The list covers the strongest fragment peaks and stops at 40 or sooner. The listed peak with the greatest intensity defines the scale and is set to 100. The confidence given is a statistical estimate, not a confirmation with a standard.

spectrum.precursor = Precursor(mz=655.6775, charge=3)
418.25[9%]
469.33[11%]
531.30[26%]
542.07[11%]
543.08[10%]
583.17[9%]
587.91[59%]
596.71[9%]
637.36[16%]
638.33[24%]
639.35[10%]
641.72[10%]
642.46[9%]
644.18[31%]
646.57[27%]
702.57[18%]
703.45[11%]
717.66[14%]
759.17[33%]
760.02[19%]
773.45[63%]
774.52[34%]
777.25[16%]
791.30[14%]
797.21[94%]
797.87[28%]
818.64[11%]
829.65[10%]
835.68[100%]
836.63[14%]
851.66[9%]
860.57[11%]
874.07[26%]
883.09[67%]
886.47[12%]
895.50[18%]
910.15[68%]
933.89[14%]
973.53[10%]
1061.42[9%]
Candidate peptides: {"TVNFTDVSQSLLEIDGVK": "high"}
Chemical formula: C86H141N21O31
Calculated monoisotopic mass: 1964.0102 Da
Explained intensity: 39%
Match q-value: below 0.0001
Taxon: Magallana gigas
Neutral mass: 1964.011 Da
Peak identities:
y4 418.25
y5 531.30
b11-H2O^2 587.91
b11^2 596.71
y12^2 or b12-H2O^2 644.18
y7 773.45
b7 777.25
b16^2 860.57
y16^2 883.09
y8 886.47
b17^2 910.15
y9 973.53
b10-H2O 1061.42

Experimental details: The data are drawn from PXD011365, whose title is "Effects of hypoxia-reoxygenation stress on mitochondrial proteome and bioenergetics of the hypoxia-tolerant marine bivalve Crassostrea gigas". Sample from Magallana gigas. Experimental condition: material: gill mitochondria; extract: phosphoprotein-enriched mitochondrial proteins. Protease: trypsin. Expect fragment mass errors of up to 0.5 m/z.